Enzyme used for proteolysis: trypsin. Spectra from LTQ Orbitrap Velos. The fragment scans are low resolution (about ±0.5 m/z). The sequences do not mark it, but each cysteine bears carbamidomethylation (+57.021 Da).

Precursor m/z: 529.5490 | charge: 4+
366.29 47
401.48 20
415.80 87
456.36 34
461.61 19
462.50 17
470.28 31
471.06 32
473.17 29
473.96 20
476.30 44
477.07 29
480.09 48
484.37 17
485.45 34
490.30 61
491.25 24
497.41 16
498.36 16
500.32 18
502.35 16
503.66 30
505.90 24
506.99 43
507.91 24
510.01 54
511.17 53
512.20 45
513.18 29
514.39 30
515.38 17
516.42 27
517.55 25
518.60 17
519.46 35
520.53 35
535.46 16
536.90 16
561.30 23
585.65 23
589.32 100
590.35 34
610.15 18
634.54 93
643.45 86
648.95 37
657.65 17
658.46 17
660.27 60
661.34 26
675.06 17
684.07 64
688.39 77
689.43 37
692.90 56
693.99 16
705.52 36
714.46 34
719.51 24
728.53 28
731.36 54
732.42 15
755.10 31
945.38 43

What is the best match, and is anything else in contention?
YINIGVAVDTPNGLVVPVFK [0.99]

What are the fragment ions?
- 490.30: y4
- 491.25: y4 isotope
- 535.46: y10++
- 561.30: b5
- 589.32: y5
- 590.35: y5 isotope
- 643.45: y12++
- 660.27: b6
- 661.34: b6 isotope
- 688.39: y6
- 689.43: y6 isotope
- 692.90: y13++
- 714.46: b14++
- 728.53: y14++
- 731.36: b7
- 732.42: b7 isotope
- 945.38: b9

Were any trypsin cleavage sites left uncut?
No missed sites.

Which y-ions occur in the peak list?
y4, y5, y6, y10, y12, y13 and y14.

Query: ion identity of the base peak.
m/z 589.32 is assigned as y5, that is, the last 5 residues (VPVFK), charge 1+.